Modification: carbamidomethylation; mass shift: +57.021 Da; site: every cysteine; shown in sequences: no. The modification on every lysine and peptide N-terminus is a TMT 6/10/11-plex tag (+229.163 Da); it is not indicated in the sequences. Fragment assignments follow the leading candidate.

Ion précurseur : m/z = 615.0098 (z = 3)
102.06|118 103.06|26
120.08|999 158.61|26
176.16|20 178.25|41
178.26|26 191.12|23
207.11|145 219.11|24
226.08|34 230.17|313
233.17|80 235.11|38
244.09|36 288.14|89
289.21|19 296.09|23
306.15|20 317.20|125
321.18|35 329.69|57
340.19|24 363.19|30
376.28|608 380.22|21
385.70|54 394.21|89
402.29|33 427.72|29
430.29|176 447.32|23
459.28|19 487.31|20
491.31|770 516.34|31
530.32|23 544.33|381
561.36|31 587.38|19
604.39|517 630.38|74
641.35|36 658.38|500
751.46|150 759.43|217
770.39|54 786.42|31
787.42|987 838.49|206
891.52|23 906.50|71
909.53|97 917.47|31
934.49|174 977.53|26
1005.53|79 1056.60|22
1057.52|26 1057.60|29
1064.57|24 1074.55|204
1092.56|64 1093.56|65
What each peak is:
- y1 +K, 376.28
- y2 +D, 491.31
- y3 +I, 604.39
- y4 +F, 751.46
- y5 +S, 838.49
- y6 +A, 909.53
- y7 +F, 1056.60
- b1 +S, 317.20
- b2 +L, 430.29
- b3 +N, 544.33
- b4 +N, 658.38
- b5 +Q(+0.98), 787.42
- b6 +F, 934.49
- b7 +A, 1005.53
- b8 +S, 1092.56
- y6-H2O, 891.52
- b4-NH3, 641.35
- b5-NH3, 770.39
- b6-NH3, 917.47
- b8-H2O, 1074.55
- a1, 289.21
- a2, 402.29
- a3, 516.34
- a4, 630.38
- a5, 759.43
- a6, 906.50
- a7, 977.53
- a8, 1064.57
- internal FA-CO, 191.12
- internal SF-CO, 207.11
- internal FA, 219.11
- internal SF, 235.11
- internal NQ(+0.98), 244.09
- internal FAS-H2O, 288.14
- internal FAS, 306.15
- Imm-F, 120.08
- intact tag, 230.17
- y7 iso1, 1057.60
- b8 iso1, 1093.56
Peptide call: SLNNQ(+0.98)FASFIDK (99%)
Chemical formula: C78[13C]8H133N17[15N]2O25; Calculated mass: 1841.9929 Da; Mass error: +7.9 ppm; Share of listed intensity explained: 89%; Organism: Homo sapiens; Order taken from the database: none

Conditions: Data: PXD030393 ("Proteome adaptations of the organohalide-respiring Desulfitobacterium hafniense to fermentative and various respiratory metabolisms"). The sample derives from Desulfitobacterium hafniense DCB-2. Conditions of this sample: strain: DCB-2; material: cells; extract: OFF-Gel peptide fraction; fraction: 02. The digesting enzyme was trypsin. Which instrument and fragmentation? Orbitrap Fusion Lumos and HCD.